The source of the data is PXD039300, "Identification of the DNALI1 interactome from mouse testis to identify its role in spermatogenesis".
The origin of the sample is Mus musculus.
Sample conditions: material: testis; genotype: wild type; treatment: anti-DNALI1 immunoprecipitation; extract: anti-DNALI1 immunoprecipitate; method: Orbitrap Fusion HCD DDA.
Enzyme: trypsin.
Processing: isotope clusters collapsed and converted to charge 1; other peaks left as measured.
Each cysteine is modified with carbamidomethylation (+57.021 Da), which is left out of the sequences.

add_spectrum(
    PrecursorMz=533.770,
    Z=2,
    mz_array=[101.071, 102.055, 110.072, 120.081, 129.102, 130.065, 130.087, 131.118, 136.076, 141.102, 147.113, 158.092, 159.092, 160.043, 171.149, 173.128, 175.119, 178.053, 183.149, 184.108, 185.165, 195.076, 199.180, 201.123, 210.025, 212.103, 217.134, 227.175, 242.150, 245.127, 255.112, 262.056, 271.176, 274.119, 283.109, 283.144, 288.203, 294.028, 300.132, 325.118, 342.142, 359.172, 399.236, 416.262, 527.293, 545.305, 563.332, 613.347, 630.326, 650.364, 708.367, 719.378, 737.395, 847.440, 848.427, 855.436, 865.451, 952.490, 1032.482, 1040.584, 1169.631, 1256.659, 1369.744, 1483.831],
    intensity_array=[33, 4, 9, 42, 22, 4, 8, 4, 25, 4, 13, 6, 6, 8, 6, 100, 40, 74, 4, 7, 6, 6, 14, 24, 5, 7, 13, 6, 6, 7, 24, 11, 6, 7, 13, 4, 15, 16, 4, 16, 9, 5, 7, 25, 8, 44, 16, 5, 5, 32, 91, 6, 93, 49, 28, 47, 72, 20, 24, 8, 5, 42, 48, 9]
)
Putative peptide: NPFYEQLR
Estimated confidence: firm
Other possibilities: none
Modified residues: none
Formula: C49H71N13O14
Calculated mass: 1065.5243 Da
Explained intensity: 34%
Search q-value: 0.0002
Assignments: 175.12: y_1 +R, 288.20: y_2 +L, 416.26: y_3 +Q, 545.31: y_4 +E, 708.37: y_5 +Y, 855.44: y_6 +F, 952.49: y_7 +P, 212.10: b_2 +NP, 359.17: b_3 +F, 158.09: y_1-NH3, 271.18: y_2-NH3, 399.24: y_3-NH3, 527.29: y_4-H2O, 195.08: b_2-NH3, 342.14: b_3-NH3, 184.11: a_2, 101.07: Q immonium, 102.06: E immonium, 120.08: F immonium, 136.08: Y immonium